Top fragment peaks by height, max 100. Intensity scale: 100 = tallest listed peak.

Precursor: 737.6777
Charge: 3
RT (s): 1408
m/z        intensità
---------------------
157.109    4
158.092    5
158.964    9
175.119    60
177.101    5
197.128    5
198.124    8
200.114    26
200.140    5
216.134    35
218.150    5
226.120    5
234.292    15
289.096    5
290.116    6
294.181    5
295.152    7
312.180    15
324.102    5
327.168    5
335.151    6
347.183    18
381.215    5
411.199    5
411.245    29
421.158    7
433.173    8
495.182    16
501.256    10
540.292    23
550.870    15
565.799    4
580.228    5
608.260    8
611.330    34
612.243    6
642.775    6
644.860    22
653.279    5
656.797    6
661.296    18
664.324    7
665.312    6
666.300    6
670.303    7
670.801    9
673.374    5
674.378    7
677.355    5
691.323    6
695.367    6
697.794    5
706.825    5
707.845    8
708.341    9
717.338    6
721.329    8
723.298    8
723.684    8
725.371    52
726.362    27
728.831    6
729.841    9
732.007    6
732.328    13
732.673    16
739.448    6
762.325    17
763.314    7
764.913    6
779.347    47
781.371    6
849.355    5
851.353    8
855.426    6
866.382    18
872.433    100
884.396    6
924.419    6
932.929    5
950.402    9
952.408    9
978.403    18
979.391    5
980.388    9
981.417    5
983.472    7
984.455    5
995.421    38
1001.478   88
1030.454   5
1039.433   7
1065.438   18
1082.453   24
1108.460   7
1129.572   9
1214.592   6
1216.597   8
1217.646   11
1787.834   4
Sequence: (carb)-RFPGYDSESKEFNAEVHR
Match confidence: very strong
Molecular formula: C96H139N29O32
Calculated monoisotopic mass: 2210.0141 Da
Mass error: -1.3 ppm
Matched intensity: 64%
Backbone bonds with an ion: 17 of 17
Protein's organism: Homo sapiens
Observed mass: 2210.011 Da
Peak assignments:
| m/z | ion |
|---|---|
| 157.11 | y1-H2O |
| 158.09 | y1-NH3 |
| 175.12 | y1 |
| 198.12 | int(SK-H2O) |
| 200.11 | b1 |
| 216.13 | int(SK) |
| 295.15 | y2-NH3 |
| 312.18 | y2 |
| 347.18 | b2 |
| 411.25 | y3 |
| 433.17 | int(PGYD) |
| 501.26 | b4 |
| 540.29 | y4 |
| 611.33 | y5 |
| 661.30 | b11-H2O++ |
| 664.32 | b5 |
| 670.30 | b11++ |
| 670.80 | b11++ iso1 |
| 707.85 | y12-H2O++ |
| 708.34 | y6-NH3 |
| 725.37 | y6 |
| 732.01 | precursor-NH3+++ |
| 762.33 | b6-NH3 |
| 779.35 | b6 |
| 849.36 | b7-NH3 |
| 855.43 | y7-NH3 |
| 866.38 | b7 |
| 872.43 | y7 |
| 884.40 | y15++ |
| 924.42 | y16-NH3++ |
| 932.93 | y16++ |
| 978.40 | b8-NH3 |
| 983.47 | y8-H2O |
| 984.46 | y8-NH3 |
| 995.42 | b8 |
| 1001.48 | y8 |
| 1065.44 | b9-NH3 |
| 1082.45 | b9 |
| 1129.57 | y9 |
| 1216.60 | y10 |

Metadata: Source organism: Homo sapiens. Sample details: material: lung tissue; clinical group: lung squamous cell carcinoma tumor; method: label-free LC-MS/MS, Q Exactive, basic reversed-phase fractionation; fraction: bRPLC fraction 10. Peptides were generated by digestion with trypsin. Fragmentation | HCD.